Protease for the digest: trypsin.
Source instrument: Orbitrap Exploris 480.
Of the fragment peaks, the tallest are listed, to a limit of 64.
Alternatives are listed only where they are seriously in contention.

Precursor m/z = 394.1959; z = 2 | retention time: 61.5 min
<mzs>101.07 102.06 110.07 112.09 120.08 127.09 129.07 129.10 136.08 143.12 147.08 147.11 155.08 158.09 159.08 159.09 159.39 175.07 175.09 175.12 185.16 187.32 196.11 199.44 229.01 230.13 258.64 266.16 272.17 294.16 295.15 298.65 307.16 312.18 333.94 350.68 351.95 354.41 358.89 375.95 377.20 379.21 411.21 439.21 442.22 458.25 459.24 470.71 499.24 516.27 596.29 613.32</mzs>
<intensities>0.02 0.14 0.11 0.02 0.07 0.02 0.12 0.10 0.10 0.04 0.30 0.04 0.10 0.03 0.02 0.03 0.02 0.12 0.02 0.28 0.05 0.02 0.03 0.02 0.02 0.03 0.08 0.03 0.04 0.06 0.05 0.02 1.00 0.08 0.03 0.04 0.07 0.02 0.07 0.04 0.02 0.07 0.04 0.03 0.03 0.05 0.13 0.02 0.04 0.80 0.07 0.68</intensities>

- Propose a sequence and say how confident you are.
  SSPGFHR
How sure: 0.99

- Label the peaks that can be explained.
  307.16 y5^2
516.27 y4
613.32 y5
147.08 a2
175.12 y1
459.24 y3
175.07 b2
110.07 immonium H
155.08 int. PG
258.64 y4^2
312.18 y2
120.08 immonium F
596.29 y5-NH3
295.15 y2-NH3
350.68 y6^2
499.24 y4-NH3
158.09 y1-NH3
442.22 y3-NH3
127.09 int. PG-CO
112.09 immonium R-NH3
298.65 y5-NH3^2

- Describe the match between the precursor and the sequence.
  Calculation gives m/z 394.1959, hence an error of 0.0 ppm.

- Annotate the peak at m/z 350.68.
  m/z 350.68 = y6^2; the last 6 residues (SPGFHR), charge 2+.